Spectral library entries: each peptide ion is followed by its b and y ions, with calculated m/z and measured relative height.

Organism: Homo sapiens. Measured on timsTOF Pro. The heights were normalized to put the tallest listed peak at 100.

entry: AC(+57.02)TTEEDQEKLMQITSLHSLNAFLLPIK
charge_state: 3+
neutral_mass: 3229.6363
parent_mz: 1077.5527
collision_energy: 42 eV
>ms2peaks
(357.250 68) "y3"
(470.334 64) "y4"
(730.486 100) "y6"
(915.566 12) "y8"
(1115.682 24) "y10"
(1251.086 46) "b22(2+)"
(1252.741 12) "y11"

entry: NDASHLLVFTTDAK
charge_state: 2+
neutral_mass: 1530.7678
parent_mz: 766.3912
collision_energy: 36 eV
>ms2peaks
(301.114 73) "b3"
(388.146 60) "b4"
(434.225 37) "y4"
(525.205 91) "b5"
(535.272 82) "y5"
(638.289 100) "b6"
(682.341 81) "y6"
(751.373 42) "b7"
(781.409 73) "y7"
(850.442 64) "b8"
(894.493 56) "y8"
(997.510 43) "b9"
(1007.577 49) "y9"
(1098.558 36) "b10"
(1144.636 41) "y10"
(1231.668 47) "y11"
(1302.705 54) "y12"
(1314.632 10) "b12"
(1385.670 36) "b13"

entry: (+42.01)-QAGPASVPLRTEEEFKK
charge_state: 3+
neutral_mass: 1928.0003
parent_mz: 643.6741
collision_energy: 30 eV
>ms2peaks
(396.188 62) "b4"
(638.848 23) "y10(2+)"
(731.899 100) "y12(2+)"
(754.373 72) "b14(2+)"
(815.944 43) "y14(2+)"
(844.454 93) "y15(2+)"
(863.462 36) "b9"
(879.973 61) "y16(2+)"

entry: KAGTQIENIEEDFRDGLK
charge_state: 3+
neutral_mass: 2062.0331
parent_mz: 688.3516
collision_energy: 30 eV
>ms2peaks
(317.218 32) "y3"
(368.211 82) "y6(2+)"
(486.267 100) "b5"
(490.246 62) "y8(2+)"
(554.767 53) "y9(2+)"
(588.346 82) "y5"
(599.351 76) "b6"
(607.307 71) "b11(2+)"
(611.309 57) "y10(2+)"
(664.820 81) "b12(2+)"
(732.852 75) "y12(2+)"
(735.415 68) "y6"
(789.394 79) "y13(2+)"
(842.437 69) "b8"
(850.442 15) "y7"
(903.947 65) "y15(2+)"
(932.458 53) "y16(2+)"
(955.521 53) "b9"
(958.971 82) "b17(2+)"
(967.976 16) "y17(2+)"
(1108.527 91) "y9"
(1464.697 16) "y12"

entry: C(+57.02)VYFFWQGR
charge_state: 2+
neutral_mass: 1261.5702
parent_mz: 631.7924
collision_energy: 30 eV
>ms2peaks
(232.140 66) "y2"
(260.106 22) "b2"
(360.199 23) "y3"
(423.170 10) "b3"
(546.278 100) "y4"
(693.347 38) "y5"
(717.307 12) "b5"
(840.415 22) "y6"
(1003.478 61) "y7"
(1102.547 10) "y8"

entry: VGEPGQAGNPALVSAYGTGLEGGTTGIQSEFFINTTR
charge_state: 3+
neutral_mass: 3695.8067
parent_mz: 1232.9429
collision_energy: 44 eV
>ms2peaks
(377.214 16) "y3"
(491.257 84) "y4"
(568.273 65) "b6"
(604.341 69) "y5"
(639.310 77) "b7"
(751.410 81) "y6"
(810.374 31) "b9"
(907.427 81) "b10"
(1027.521 92) "y8"
(1091.548 55) "b12"
(1093.540 44) "y21(2+)"
(1114.553 34) "y9"
(1175.072 79) "y22(2+)"
(1190.616 53) "b13"
(1242.611 76) "y10"
(1254.106 15) "y24(2+)"
(1303.640 15) "y25(2+)"
(1348.686 31) "b15"
(1412.717 61) "y12"
(1444.227 100) "y28(2+)"
(1501.249 37) "y29(2+)"
(1511.749 35) "b16"
(1513.765 31) "y13"
(1568.770 32) "b17"
(1669.818 35) "b18"

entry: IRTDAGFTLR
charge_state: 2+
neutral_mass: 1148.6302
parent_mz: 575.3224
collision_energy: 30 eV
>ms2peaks
(486.267 69) "b4"
(557.304 33) "b5"
(593.341 59) "y5"
(614.326 35) "b6"
(664.378 100) "y6"
(761.394 41) "b7"
(779.405 38) "y7"
(862.442 79) "b8"
(880.452 54) "y8"
(975.526 28) "b9"

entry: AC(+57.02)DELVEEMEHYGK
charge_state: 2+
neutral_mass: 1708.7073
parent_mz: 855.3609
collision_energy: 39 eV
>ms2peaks
(347.102 77) "b3"
(367.198 60) "y3"
(476.145 100) "b4"
(504.257 38) "y4"
(589.229 77) "b5"
(633.299 53) "y5"
(688.297 38) "b6"
(764.340 88) "y6"
(817.340 29) "b7"
(893.382 63) "y7"
(946.382 37) "b8"
(1022.425 42) "y8"
(1077.423 38) "b9"
(1121.493 42) "y9"
(1234.577 25) "y10"
(1343.524 22) "b11"
(1363.620 30) "y11"
(1478.647 21) "y12"
(1563.609 12) "b13"

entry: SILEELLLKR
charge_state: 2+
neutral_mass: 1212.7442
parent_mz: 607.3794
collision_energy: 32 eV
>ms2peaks
(201.123 66) "b2"
(303.214 21) "y2"
(314.207 38) "b3"
(416.298 98) "y3"
(443.250 48) "b4"
(529.382 100) "y4"
(572.293 58) "b5"
(642.466 85) "y5"
(685.377 23) "b6"
(771.509 65) "y6"
(798.461 20) "b7"
(900.551 60) "y7"
(1013.635 47) "y8"

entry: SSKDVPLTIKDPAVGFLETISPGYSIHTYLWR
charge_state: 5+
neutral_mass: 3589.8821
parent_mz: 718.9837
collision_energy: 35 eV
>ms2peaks
(418.193 29) "b4"
(438.230 100) "y6(2+)"
(474.282 33) "y3"
(517.262 78) "b5"
(592.830 53) "b11(2+)"
(614.314 58) "b6"
(619.819 75) "y9(2+)"
(637.346 9) "y4"
(648.330 63) "y10(2+)"
(696.857 53) "y11(2+)"
(738.393 59) "y5"
(740.373 46) "y12(2+)"
(754.920 58) "b15(2+)"
(796.915 76) "y13(2+)"
(828.446 48) "b8"
(828.454 88) "b16(2+)"
(847.438 53) "y14(2+)"
(875.452 20) "y6"
(911.960 51) "y15(2+)"
(941.530 31) "b9"
(988.536 8) "y7"
(1075.568 25) "y8"
(1238.632 35) "y9"
(1295.653 32) "y10"
(1537.821 37) "y27(2+)"

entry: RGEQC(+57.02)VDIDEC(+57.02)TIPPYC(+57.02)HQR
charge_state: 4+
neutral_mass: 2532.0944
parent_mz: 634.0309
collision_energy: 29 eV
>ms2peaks
(430.695 13) "y6(2+)"
(471.231 100) "b4"
(479.222 94) "y7(2+)"
(479.724 27) "b8(2+)"
(535.764 29) "y8(2+)"
(600.267 30) "y4"
(601.759 54) "b10(2+)"
(631.262 86) "b5"
(730.330 69) "b6"
(763.330 71) "y5"
(788.338 77) "y12(2+)"
(844.880 13) "y13(2+)"
(845.357 57) "b7"
(860.383 47) "y6"
(957.436 14) "y7"
(958.441 61) "b8"
(1073.468 59) "b9"
(1331.598 47) "y10"

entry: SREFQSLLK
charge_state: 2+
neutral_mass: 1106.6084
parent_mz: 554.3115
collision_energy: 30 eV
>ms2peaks
(260.197 59) "y2"
(373.183 15) "b3"
(460.313 62) "y4"
(520.251 33) "b4"
(648.310 65) "b5"
(735.342 70) "b6"
(735.440 23) "y6"
(848.426 100) "b7"
(961.510 75) "b8"